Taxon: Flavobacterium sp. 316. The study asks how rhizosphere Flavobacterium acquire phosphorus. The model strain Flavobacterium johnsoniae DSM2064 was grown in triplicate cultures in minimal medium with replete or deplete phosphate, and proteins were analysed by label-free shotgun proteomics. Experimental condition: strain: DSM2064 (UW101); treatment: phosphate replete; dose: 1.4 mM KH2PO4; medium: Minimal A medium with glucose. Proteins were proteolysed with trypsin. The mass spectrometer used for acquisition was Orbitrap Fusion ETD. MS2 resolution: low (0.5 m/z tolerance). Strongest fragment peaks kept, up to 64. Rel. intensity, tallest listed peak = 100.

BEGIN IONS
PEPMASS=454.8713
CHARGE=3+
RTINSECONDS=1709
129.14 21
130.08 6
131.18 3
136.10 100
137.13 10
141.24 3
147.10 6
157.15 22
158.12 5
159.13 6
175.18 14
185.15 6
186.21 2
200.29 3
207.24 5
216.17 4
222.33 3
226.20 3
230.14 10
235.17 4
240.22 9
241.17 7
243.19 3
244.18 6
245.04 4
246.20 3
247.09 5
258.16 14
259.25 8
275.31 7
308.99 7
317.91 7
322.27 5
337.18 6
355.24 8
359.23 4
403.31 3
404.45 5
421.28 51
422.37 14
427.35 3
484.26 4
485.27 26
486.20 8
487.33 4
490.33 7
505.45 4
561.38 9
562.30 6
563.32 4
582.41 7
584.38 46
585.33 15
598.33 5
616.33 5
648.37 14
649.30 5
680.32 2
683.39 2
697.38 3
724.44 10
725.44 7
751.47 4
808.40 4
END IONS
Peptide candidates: {"EKDENVYYM(+15.99)R": "secure"}
Molecular formula: C58H87N15O21S | Mass error: -0.1 ppm | Bond coverage: 6 of 9 | Precursor neutral mass: 1361.592 Da | Order taken from the database: E1-K2, D3-N5
Matched peaks: 136.10: imm. Y, 485.27: y3, 157.15: y1-18, 258.16: b2, 175.18: y1, 648.37: y4, 230.14: a2, 240.22: b2-18, 355.24: b3-18, 486.20: y3+i, 649.30: y4+i, 322.27: y2, 616.33: b5, 484.26: b4-18